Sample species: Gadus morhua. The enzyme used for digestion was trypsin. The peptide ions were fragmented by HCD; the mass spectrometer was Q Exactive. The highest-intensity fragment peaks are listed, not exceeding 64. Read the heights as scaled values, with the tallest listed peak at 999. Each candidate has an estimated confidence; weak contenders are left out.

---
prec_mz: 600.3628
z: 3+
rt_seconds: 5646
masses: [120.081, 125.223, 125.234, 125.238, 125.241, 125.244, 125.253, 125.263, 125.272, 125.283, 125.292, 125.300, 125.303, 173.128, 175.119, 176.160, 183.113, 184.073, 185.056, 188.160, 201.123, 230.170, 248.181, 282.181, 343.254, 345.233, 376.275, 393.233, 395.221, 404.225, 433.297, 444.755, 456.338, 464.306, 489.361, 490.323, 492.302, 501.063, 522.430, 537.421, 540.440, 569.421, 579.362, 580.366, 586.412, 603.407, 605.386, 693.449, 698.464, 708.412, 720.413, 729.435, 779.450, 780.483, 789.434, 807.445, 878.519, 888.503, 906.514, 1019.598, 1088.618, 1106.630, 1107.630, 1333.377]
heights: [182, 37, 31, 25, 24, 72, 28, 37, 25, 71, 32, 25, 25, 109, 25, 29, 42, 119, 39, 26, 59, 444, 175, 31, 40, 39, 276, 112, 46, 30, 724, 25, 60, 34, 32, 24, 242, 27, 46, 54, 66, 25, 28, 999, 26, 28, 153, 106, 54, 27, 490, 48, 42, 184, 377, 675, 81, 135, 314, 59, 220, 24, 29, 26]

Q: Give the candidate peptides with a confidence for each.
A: [TMT6plex]-YVIDSVLSIFGK[TMT6plex] (almost certain, 99%)

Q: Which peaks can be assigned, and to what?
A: {"376.275": "y1", "433.297": "y2", "580.366": "y3", "693.449": "y4", "780.483": "y5", "393.233": "b1", "492.302": "b2", "605.386": "b3", "720.413": "b4", "807.445": "b5", "906.514": "b6", "1019.598": "b7", "1106.630": "b8", "789.434": "b5-18", "888.503": "b6-18", "1088.618": "b8-18", "464.306": "a2", "779.450": "a5", "878.519": "a6", "173.128": "internal LS-28", "183.113": "internal LS-18", "201.123": "internal LS", "120.081": "imm F", "230.170": "cleaved tag", "1107.630": "b8 M+1"}

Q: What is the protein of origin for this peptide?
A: Fibronectin type-III domain-containing protein (A0A8C5BEC7), residues 894 to 905; number of other genes with the same peptide: 1.

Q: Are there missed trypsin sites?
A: No, none.

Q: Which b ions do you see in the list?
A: b1, b2, b3, b4, b5, b6, b7 and b8.

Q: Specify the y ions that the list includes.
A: y1, y2, y3, y4 and y5.